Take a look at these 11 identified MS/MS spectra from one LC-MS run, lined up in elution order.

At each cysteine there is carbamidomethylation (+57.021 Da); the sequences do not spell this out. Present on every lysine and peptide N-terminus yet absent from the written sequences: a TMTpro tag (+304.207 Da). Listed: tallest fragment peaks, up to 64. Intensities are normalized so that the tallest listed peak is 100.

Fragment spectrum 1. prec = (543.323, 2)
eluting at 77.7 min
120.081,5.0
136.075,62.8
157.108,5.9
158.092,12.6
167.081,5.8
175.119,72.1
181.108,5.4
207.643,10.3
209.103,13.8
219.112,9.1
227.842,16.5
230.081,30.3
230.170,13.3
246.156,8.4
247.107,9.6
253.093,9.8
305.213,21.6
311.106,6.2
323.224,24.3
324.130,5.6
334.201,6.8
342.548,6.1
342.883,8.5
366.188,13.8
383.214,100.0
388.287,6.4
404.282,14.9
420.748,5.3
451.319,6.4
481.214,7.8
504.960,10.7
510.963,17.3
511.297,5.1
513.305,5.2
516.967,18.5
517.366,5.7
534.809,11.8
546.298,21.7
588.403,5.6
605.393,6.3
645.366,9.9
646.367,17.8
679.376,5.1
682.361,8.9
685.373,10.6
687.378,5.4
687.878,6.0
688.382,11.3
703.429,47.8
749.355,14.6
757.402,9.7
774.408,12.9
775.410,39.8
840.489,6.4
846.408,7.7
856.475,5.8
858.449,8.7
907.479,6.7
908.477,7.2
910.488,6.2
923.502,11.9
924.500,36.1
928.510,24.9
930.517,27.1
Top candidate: VLADHAR - 0.99
Intensity explained: 36%
Bond coverage: 6 of 6
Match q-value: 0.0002
Protein: Alanine--tRNA ligase, cytoplasmic (AARS1, P49588)
Explained peaks: y(1)+ at 175.119, y(2)+ at 246.156, y(3)+ at 383.214, y(6)+ at 682.361, b(1)+ at 404.282, b(2)+ at 517.366, b(3)+ at 588.403, b(4)+ at 703.429, b(5)+ at 840.489, b(5)++ at 420.748, y(1)-H2O+ at 157.108, y(1)-NH3+ at 158.092, y(3)-NH3+ at 366.188, y(4)-NH3+ at 481.214, prec-NH3++ at 534.809, int ADH at 324.130, cleaved tag at 305.213

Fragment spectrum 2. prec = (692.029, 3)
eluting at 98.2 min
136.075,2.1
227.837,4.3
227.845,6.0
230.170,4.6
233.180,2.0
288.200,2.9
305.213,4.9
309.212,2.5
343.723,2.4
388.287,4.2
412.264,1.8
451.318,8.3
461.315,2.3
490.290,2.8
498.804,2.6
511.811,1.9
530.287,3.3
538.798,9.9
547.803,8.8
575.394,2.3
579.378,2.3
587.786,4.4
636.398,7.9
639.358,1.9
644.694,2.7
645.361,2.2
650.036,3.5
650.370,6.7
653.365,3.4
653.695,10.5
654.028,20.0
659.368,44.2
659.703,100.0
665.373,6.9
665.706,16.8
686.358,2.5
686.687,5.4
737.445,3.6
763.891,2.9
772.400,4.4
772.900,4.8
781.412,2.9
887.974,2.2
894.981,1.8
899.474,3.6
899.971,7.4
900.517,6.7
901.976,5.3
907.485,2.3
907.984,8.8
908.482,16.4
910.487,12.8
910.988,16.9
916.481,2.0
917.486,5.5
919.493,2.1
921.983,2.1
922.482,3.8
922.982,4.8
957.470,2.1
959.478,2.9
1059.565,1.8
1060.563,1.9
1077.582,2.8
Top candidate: RRS(ph)FQDYTGQK - 0.95
Intensity explained: 46%
Bond coverage: 7 of 10
Protein: Zinc finger CCHC domain-containing protein 17 (ZCCHC17, Q9NP64)
Explained peaks: y(1)+ at 451.318, y(2)+ at 579.378, y(3)+ at 636.398, y(4)+ at 737.445, y(5)+ at 900.517, b(1)+ at 461.315, b(2)++ at 309.212, b(6)++ at 587.786, b(3)-H3PO4++ at 343.723, b(6)-H3PO4++ at 538.798, prec-H3PO4+++ at 659.368, prec-NH3+++ at 686.358, immonium Y at 136.075, cleaved tag at 305.213, prec-H3PO4+++ M+1 at 659.703, prec-NH3+++ M+1 at 686.687

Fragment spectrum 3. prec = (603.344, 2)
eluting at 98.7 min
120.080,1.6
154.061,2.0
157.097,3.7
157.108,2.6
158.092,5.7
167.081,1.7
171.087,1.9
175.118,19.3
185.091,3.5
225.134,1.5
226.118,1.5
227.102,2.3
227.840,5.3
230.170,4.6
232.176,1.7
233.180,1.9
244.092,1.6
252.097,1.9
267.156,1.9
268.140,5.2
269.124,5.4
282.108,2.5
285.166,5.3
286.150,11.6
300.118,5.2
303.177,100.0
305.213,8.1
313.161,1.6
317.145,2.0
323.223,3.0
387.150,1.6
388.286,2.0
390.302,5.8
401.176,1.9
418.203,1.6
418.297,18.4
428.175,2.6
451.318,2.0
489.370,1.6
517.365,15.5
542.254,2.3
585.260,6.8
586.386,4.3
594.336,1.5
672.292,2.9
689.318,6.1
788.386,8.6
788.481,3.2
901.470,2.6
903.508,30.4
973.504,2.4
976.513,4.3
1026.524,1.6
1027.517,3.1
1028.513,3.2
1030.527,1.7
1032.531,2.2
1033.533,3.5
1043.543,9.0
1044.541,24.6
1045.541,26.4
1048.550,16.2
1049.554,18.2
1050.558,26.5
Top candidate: LVSPSDQR - 0.95
Intensity explained: 59%
Bond coverage: 5 of 7
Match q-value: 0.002
Protein: Tyrosine-protein phosphatase non-receptor type 14 (PTPN14, Q15678)
Explained peaks: y(1)+ at 175.118, y(2)+ at 303.177, y(3)+ at 418.203, y(6)+ at 689.318, y(7)+ at 788.386, b(1)+ at 418.297, b(2)+ at 517.365, b(5)+ at 788.481, b(6)+ at 903.508, y(1)-H2O+ at 157.108, y(1)-NH3+ at 158.092, y(2)-H2O+ at 285.166, y(2)-NH3+ at 286.150, y(3)-NH3+ at 401.176, y(5)-NH3+ at 585.260, y(6)-NH3+ at 672.292, b(3)-H2O+ at 586.386, a(1)+ at 390.302, a(2)+ at 489.370, prec-H2O++ at 594.336, int SP-CO at 157.097, int SP-H2O at 167.081, int SP at 185.091, int DQ at 244.092, int PSD-H2O at 282.108, int PSD at 300.118, int SPSD at 387.150, int PSDQ at 428.175, cleaved tag at 305.213

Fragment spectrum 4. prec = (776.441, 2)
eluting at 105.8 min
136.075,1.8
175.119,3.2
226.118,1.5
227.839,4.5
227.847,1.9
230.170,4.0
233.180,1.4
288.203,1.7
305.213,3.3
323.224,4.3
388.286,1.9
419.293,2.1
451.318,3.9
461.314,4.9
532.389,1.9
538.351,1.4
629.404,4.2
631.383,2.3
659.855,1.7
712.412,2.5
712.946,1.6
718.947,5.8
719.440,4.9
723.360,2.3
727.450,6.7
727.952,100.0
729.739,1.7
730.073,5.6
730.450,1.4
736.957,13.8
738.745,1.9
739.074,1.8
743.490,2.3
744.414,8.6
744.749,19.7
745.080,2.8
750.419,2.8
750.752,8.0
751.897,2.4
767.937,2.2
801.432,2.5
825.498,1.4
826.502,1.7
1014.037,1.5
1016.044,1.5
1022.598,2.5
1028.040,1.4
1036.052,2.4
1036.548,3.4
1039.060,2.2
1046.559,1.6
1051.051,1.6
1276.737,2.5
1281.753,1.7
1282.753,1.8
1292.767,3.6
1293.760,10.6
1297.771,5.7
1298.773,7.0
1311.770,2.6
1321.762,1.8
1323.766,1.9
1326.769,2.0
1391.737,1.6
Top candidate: RVS(ph)ISSSK - 0.90
Intensity explained: 10%
Bond coverage: 5 of 7
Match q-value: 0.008
Protein: PDZ domain-containing protein 2 (PDZD2, O15018)
Explained peaks: y(1)+ at 451.318, y(2)+ at 538.351, y(4)+ at 712.412, y(5)+ at 825.498, b(1)+ at 461.314, b(3)-H3PO4+ at 629.404, a(2)+ at 532.389, prec-H3PO4++ at 727.450, cleaved tag at 305.213

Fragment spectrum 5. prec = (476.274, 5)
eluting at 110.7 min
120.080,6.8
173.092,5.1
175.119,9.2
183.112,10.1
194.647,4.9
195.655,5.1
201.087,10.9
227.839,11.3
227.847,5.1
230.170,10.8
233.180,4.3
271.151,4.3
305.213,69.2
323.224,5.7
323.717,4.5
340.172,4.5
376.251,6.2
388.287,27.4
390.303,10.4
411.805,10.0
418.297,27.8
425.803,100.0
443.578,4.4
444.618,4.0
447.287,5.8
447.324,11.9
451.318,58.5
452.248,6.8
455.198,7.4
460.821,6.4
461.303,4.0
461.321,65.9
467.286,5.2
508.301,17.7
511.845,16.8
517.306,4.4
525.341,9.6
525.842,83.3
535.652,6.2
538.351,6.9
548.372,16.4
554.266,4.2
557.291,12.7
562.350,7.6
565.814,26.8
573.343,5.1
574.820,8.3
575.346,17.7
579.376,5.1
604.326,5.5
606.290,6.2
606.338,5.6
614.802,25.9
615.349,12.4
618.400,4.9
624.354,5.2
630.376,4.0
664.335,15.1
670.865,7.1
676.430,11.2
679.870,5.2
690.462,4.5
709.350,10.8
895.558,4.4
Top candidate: LKAEVDNRS(ph)PQK - 0.99
Intensity explained: 64%
Bond coverage: 9 of 11
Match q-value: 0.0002
Protein: ORC ubiquitin ligase 1 (OBI1, Q5W0B1)
Explained peaks: y(1)+ at 451.318, y(2)+ at 579.376, y(3)+ at 676.430, y(6)++ at 557.291, y(7)++ at 614.802, y(8)++ at 664.335, b(1)+ at 418.297, b(2)++ at 425.803, b(3)++ at 461.321, b(4)++ at 525.842, y(2)-NH3+ at 562.350, y(6)-H3PO4++ at 508.301, y(7)-H3PO4++ at 565.814, y(7)-NH3++ at 606.290, y(8)-H3PO4++ at 615.349, y(9)-H3PO4++ at 679.870, a(1)+ at 390.303, int AE-CO at 173.092, int AE at 201.087, int NR at 271.151, cleaved tag at 305.213

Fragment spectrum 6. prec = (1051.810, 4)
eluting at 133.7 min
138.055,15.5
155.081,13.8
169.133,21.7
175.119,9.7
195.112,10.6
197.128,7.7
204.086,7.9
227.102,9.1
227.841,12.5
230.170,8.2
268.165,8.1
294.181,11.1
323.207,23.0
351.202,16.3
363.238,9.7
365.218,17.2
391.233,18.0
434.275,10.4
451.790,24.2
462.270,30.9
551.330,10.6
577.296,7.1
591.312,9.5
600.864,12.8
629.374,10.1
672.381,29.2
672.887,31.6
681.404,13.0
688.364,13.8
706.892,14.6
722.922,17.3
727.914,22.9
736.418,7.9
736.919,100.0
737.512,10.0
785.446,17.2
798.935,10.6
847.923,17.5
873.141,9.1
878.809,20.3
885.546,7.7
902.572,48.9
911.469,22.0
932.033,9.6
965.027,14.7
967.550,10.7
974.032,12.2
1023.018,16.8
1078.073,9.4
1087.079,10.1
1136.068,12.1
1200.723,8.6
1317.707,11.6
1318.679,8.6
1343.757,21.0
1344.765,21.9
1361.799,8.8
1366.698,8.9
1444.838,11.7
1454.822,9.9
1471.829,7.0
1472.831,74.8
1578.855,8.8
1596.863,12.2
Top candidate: KYGGSVGSQPPPVAPEPGPVPSS(ph)PSQEPPTKR - 0.90
Intensity explained: 79%
Bond coverage: 14 of 31
Protein: UBX domain-containing protein 1 (UBXN1, Q04323)
Explained peaks: y(1)+ at 175.119, y(5)+ at 902.572, y(5)++ at 451.790, y(9)+ at 1343.757, y(9)++ at 672.381, y(12)++ at 847.923, y(16)++ at 1023.018, y(18)++ at 1136.068, y(23)++ at 1366.698, y(23)+++ at 911.469, b(1)+ at 737.512, b(5)++ at 551.330, b(6)+ at 1200.723, b(6)++ at 600.864, b(7)++ at 629.374, b(8)+ at 1344.765, b(8)++ at 672.887, b(9)+ at 1472.831, b(9)++ at 736.919, b(10)++ at 785.446, b(13)++ at 932.033, b(14)++ at 967.550, y(5)-NH3+ at 885.546, y(10)-H3PO4++ at 706.892, y(12)-H3PO4+ at 1596.863, y(12)-H3PO4++ at 798.935, y(16)-H3PO4++ at 974.032, y(18)-H3PO4++ at 1087.079, y(23)-H3PO4++ at 1317.707, b(9)-H2O+ at 1454.822, b(9)-H2O++ at 727.914, a(9)+ at 1444.838, int PG at 155.081, int PV-CO at 169.133, int PP at 195.112, int PV at 197.128, int PE at 227.102, int PVA at 268.165, int PPV at 294.181, int PGPV at 351.202, int PPVA at 365.218, int PPPV at 391.233, int PPPVA at 462.270, int PEPGPV at 577.296, int PPVAPE at 591.312

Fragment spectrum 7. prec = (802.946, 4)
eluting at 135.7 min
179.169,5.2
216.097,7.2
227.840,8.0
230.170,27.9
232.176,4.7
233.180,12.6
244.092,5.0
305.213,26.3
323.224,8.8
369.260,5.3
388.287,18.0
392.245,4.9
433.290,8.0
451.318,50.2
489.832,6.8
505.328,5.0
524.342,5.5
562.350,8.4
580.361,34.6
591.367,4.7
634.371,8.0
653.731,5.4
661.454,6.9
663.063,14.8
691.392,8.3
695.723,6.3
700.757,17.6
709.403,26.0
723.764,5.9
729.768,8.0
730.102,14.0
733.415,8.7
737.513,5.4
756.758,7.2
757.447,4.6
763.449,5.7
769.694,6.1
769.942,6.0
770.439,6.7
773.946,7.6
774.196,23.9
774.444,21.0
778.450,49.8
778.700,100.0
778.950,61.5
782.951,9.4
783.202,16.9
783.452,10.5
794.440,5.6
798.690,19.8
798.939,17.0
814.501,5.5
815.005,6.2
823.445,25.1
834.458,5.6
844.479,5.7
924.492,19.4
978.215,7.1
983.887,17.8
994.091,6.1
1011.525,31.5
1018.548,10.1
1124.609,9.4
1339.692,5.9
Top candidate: KQLS(ph)KYESQLSTNEEK - 0.95
Intensity explained: 59%
Bond coverage: 11 of 15
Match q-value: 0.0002
Protein: Zinc transporter ZIP6 (SLC39A6, Q13433)
Explained peaks: y(1)+ at 451.318, y(2)+ at 580.361, y(3)+ at 709.403, y(4)+ at 823.445, y(5)+ at 924.492, y(6)+ at 1011.525, y(7)+ at 1124.609, y(9)+ at 1339.692, b(1)+ at 737.513, b(1)++ at 369.260, b(2)++ at 433.290, b(3)++ at 489.832, b(9)+++ at 695.723, b(10)+++ at 733.415, y(2)-H2O+ at 562.350, y(3)-H2O+ at 691.392, b(4)-H3PO4++ at 524.342, b(9)-H3PO4++ at 994.091, prec-H3PO4++++ at 778.450, prec-NH3++++ at 798.690, cleaved tag at 305.213, prec-H3PO4++++ M+1 at 778.700, prec-H3PO4++++ M+2 at 778.950, prec-NH3++++ M+1 at 798.939

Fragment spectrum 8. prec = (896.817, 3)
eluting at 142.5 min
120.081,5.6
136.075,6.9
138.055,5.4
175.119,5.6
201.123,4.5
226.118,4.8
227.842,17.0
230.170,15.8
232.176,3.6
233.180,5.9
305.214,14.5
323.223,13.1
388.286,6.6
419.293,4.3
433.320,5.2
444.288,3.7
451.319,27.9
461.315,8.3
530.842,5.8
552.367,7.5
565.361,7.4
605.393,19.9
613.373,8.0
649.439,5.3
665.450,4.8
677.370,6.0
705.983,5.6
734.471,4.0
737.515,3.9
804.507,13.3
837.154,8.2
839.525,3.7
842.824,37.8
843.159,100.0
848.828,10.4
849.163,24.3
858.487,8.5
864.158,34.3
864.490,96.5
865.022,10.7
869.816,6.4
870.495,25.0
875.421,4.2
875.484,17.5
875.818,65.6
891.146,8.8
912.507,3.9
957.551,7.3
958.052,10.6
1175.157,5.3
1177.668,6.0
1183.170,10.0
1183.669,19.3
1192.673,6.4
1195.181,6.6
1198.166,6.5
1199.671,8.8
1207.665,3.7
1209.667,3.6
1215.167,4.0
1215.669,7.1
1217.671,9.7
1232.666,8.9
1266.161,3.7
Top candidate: RM(ox)S(ph)GEPIQTVESIRVPGK - 0.85
Intensity explained: 31%
Bond coverage: 5 of 17
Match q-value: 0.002
Protein: Regulation of nuclear pre-mRNA domain-containing protein 2 (RPRD2, Q5VT52)
Explained peaks: y(1)+ at 451.319, y(3)+ at 605.393, y(7)++ at 530.842, y(15)++ at 957.551, b(1)+ at 461.315, b(3)-H3PO4+ at 677.370, a(1)+ at 433.320, prec-H3PO4+++ at 864.158, prec-CH4SO+++ at 875.484, prec-NH3+++ at 891.146, cleaved tag at 305.214, prec-H3PO4+++ M+1 at 864.490, y(15)++ M+1 at 958.052

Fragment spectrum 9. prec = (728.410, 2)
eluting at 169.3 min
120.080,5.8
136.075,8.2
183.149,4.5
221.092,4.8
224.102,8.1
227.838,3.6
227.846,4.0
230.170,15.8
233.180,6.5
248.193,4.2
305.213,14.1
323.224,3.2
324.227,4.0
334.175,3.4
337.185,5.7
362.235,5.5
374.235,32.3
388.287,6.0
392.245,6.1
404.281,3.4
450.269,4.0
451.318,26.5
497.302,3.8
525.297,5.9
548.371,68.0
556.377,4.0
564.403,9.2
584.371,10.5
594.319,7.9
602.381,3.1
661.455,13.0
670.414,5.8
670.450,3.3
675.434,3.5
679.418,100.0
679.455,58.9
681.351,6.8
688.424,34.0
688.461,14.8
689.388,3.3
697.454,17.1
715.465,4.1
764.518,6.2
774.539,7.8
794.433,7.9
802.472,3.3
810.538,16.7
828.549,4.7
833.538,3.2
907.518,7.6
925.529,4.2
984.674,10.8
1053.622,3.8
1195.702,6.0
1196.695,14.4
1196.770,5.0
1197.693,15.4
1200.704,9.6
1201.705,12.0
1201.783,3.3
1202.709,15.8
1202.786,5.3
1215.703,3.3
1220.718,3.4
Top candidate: GYS(ph)SLLK - 0.98
Intensity explained: 29%
Bond coverage: 5 of 6
Protein: Probable ATP-dependent RNA helicase DDX5 (DDX5, P17844)
Explained peaks: y(1)+ at 451.318, y(2)+ at 564.403, y(4)+ at 764.518, b(1)+ at 362.235, b(2)+ at 525.297, y(5)-H3PO4+ at 833.538, b(3)-H3PO4+ at 594.319, b(4)-H3PO4+ at 681.351, b(5)-H3PO4+ at 794.433, b(6)-H3PO4+ at 907.518, a(2)+ at 497.302, prec-H3PO4++ at 679.418, immonium Y at 136.075, cleaved tag at 305.213

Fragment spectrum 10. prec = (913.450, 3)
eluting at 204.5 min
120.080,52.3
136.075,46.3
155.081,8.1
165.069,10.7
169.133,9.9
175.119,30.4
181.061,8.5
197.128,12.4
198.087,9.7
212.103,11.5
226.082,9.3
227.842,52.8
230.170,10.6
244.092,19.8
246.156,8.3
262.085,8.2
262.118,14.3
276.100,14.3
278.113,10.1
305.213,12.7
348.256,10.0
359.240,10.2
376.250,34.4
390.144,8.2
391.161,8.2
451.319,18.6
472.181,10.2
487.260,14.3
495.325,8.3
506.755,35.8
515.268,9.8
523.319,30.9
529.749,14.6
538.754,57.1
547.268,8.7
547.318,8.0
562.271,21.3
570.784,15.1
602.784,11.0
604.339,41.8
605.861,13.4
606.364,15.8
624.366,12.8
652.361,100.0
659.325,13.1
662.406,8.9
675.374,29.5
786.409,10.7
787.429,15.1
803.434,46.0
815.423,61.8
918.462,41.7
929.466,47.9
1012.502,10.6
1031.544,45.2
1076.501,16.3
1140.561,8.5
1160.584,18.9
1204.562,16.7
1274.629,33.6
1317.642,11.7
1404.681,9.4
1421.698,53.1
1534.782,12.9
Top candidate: AFEYNM(ox)QIFNELDQAGSTLAR - 0.99
Intensity explained: 71%
Bond coverage: 19 of 20
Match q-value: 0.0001
Protein: Heme oxygenase 2 (HMOX2, P30519)
Explained peaks: y(1)+ at 175.119, y(2)+ at 246.156, y(3)+ at 359.240, y(5)+ at 547.318, y(6)+ at 604.339, y(7)+ at 675.374, y(8)+ at 803.434, y(9)+ at 918.462, y(10)+ at 1031.544, y(11)+ at 1160.584, y(12)+ at 1274.629, y(13)+ at 1421.698, y(14)+ at 1534.782, b(1)+ at 376.250, b(2)+ at 523.319, b(3)+ at 652.361, b(4)+ at 815.423, b(5)+ at 929.466, b(6)+ at 1076.501, b(7)+ at 1204.562, b(8)+ at 1317.642, y(8)-NH3+ at 786.409, y(13)-NH3+ at 1404.681, b(6)-CH4SO+ at 1012.502, b(7)-CH4SO+ at 1140.561, a(1)+ at 348.256, a(2)+ at 495.325, a(3)+ at 624.366, a(4)+ at 787.429, int NE-H2O at 226.082, int NE at 244.092, int NM(ox) at 262.085, int FN at 262.118, int M(ox)Q at 276.100, int YN at 278.113, int NM(ox)Q at 390.144, int FNE at 391.161, immonium F at 120.080, immonium Y at 136.075, cleaved tag at 305.213

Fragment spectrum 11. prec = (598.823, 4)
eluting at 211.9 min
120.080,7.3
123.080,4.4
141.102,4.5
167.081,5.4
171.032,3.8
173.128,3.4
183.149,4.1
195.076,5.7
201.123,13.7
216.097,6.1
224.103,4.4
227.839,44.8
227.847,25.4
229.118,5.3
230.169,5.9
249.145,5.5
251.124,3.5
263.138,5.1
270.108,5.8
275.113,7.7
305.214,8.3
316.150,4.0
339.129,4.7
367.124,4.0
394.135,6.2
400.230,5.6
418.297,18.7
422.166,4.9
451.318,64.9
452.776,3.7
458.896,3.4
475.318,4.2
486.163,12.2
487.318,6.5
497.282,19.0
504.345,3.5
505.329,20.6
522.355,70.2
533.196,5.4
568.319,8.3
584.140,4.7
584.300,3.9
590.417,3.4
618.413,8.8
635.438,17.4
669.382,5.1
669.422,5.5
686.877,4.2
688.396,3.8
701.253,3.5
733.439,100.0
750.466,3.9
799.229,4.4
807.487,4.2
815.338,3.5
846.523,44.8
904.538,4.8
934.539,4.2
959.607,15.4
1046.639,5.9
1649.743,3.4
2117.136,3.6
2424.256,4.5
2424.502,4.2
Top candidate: LSLDLLSQM(ox)S(ph)PGDLAK - 0.98
Intensity explained: 62%
Bond coverage: 13 of 15
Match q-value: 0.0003
Protein: E3 ubiquitin-protein ligase LRSAM1 (LRSAM1, Q6UWE0)
Explained peaks: y(1)+ at 451.318, y(2)+ at 522.355, y(3)+ at 635.438, y(4)+ at 750.466, y(5)+ at 807.487, y(6)+ at 904.538, y(6)++ at 452.776, b(1)+ at 418.297, b(2)+ at 505.329, b(3)+ at 618.413, b(4)+ at 733.439, b(5)+ at 846.523, b(6)+ at 959.607, b(7)+ at 1046.639, y(2)-H2O+ at 504.345, b(2)-H2O+ at 487.318, a(3)+ at 590.417, int SL-CO at 173.128, int SL at 201.123, int SQ at 216.097, int LD at 229.118, int PGD at 270.108, int SLD at 316.150, cleaved tag at 305.214

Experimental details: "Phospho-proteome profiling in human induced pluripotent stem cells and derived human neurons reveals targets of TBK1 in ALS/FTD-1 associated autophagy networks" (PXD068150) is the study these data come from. The sample analysed here came from Homo sapiens. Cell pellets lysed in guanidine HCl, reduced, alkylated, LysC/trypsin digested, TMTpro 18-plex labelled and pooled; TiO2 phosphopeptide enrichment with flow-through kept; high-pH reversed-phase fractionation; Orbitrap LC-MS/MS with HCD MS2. Experimental condition: method: TMTpro 18-plex, Orbitrap HCD MS2. Proteolysis was carried out with trypsin. Fragmentation used: HCD.